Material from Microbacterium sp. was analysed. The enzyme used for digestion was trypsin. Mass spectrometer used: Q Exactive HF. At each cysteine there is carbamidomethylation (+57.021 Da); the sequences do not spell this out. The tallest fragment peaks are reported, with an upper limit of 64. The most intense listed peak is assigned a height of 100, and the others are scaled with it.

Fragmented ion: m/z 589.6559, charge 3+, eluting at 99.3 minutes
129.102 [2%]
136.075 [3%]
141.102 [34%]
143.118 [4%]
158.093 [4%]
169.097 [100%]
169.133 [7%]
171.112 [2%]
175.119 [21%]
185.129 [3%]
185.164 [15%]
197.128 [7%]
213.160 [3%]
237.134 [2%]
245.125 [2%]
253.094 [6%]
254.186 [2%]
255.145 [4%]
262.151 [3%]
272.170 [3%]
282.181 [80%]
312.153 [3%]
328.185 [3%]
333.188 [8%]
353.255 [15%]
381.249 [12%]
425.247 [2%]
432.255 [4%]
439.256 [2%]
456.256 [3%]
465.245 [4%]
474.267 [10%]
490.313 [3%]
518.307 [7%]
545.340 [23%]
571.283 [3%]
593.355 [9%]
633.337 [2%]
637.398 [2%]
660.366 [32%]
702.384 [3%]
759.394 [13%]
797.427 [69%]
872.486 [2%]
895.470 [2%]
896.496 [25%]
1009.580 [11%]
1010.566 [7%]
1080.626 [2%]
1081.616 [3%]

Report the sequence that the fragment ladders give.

Converting the precursor at m/z 589.6559 (3+) to neutral mass gives 1765.946 Da.

y ladder from the C-terminus, baseline water + proton = 19.018:
y1 175.119: +156.101 = R
y2 272.170: +97.051 = P
y4 474.267: +202.097 = possibly A + M, or T + T (order not shown)
y6 702.384: +228.117 = possibly D + L/I, or E + V (order not shown)
y7 759.394: +57.010 = G
y8 872.486: +113.092 = L/I
Remainder from the last y ion to MH+: 894.47 = a stretch of undetermined residues

Starting from a proton (1.007), the b series reads from the N-terminus:
b2 213.160: +212.153 = possibly L/I + V (order not shown)
b3 328.185: +115.025 = D
b4 425.247: +97.062 = P
b6 637.398: +212.151 = possibly L/I + V (order not shown)
b8 895.470: +258.072 = perhaps E + E

What the steps support is [212.153 Da]DP[212.151 Da][258.072 Da]LG[228.117 Da][202.097 Da]PR; they leave the rest open. L = Leu or Ile.

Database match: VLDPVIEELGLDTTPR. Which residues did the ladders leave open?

212.153 = VL (calculated 212.152)
212.151 = VI (calculated 212.152)
258.072 = EE (calculated 258.085)
228.117 = LD (calculated 228.111)
202.097 = TT (calculated 202.095)
The peptide's calculated mass is 1765.946 Da.

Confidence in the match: very strong
Annotated peaks: 175.119 (y1) | 272.170 (y2) | 474.267 (y4) | 702.384 (y6) | 759.394 (y7) | 872.486 (y8) | 213.160 (b2) | 328.185 (b3) | 425.247 (b4) | 637.398 (b6) | 895.470 (b8) | 158.093 (y1-17) | 255.145 (y2-17) | 456.256 (y4-18) | 571.283 (y5-18) | 185.164 (a2)